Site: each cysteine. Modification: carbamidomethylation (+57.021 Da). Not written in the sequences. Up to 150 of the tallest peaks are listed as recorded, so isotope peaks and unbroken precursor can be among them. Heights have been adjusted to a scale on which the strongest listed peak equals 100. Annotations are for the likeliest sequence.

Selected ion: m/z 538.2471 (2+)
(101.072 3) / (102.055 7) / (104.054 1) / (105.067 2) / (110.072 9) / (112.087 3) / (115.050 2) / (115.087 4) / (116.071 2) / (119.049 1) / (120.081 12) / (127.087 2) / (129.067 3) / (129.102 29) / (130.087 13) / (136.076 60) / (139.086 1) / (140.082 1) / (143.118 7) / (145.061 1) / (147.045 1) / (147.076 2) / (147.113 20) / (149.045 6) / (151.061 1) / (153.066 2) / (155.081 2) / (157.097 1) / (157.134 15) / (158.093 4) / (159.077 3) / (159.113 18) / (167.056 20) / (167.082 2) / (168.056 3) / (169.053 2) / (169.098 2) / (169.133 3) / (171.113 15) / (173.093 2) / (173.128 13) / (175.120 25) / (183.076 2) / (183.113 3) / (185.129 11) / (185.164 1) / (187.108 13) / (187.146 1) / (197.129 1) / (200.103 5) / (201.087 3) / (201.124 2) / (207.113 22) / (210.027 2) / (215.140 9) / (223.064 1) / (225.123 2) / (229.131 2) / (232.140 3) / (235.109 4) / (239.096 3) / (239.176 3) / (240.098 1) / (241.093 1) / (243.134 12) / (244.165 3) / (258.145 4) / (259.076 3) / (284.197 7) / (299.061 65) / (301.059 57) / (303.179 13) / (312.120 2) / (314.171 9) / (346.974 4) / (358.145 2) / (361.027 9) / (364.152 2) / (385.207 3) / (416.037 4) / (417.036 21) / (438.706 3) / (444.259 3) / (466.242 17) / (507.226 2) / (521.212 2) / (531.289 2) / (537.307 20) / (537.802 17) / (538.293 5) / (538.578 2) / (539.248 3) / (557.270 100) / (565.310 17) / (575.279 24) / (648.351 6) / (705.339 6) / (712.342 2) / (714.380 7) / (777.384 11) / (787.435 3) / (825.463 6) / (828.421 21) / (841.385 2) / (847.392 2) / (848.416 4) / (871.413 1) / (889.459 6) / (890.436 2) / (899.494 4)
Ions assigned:
| m/z | ion |
|---|---|
| 175.120 | y1 |
| 232.140 | y2 |
| 303.179 | y3 |
| 466.242 | y4 |
| 565.310 | y5 |
| 712.342 | y6 |
| 841.385 | y7 |
| 235.109 | b2 |
| 364.152 | b3 |
| 158.093 | y1-NH3 |
| 648.351 | y6-CH4SO |
| 207.113 | a2 |
| 102.055 | immonium E |
| 104.054 | immonium M |
| 112.087 | immonium R-NH3 |
| 136.076 | immonium Y |
Possible peptides:
1. YAEM[Oxidation]VYAGR | 99%
Elemental formula: C47H70N12O15S; Calculated monoisotopic mass: 1074.4804 Da; Bond coverage: 7 of 8; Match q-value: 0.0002; Order taken from the database: Y1-A2

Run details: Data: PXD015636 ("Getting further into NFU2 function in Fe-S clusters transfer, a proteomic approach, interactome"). Taxonomy: Arabidopsis thaliana. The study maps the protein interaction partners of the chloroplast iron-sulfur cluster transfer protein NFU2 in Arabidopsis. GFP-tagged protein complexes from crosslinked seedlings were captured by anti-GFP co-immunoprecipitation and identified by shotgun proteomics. Experimental condition: material: aerial tissues of seedlings; time: 2 weeks old; extract: anti-GFP co-immunoprecipitation after formaldehyde crosslinking. The protease used was trypsin. What were the spectra measured on? Q Exactive. Multiply charged fragments may be listed at their singly charged m/z, since the data were charge-deconvoluted.